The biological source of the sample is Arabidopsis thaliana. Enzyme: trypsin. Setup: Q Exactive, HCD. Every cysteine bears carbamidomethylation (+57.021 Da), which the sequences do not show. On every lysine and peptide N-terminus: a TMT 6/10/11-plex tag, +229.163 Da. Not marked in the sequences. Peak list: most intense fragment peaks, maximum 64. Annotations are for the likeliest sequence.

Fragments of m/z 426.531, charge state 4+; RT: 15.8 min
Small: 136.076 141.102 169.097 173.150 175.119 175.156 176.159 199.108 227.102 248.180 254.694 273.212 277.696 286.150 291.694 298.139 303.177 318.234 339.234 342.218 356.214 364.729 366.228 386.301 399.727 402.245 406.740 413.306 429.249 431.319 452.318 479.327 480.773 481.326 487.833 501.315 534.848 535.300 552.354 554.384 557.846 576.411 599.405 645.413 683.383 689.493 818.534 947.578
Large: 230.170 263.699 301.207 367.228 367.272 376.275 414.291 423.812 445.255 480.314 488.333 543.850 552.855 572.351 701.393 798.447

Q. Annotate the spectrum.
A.
y1 376.275
y2(2+) 367.272
y3(2+) 423.812
y4(2+) 452.318
y8(2+) 645.413
b1 301.207
b2 414.291
a1 273.212
cleaved tag 230.170

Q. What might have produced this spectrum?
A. ALGDLTGIKK
How sure: very high, 99%
Close rivals: none

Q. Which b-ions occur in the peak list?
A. b1 and b2.

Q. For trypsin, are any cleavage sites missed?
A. Total missed: 1 (after K9).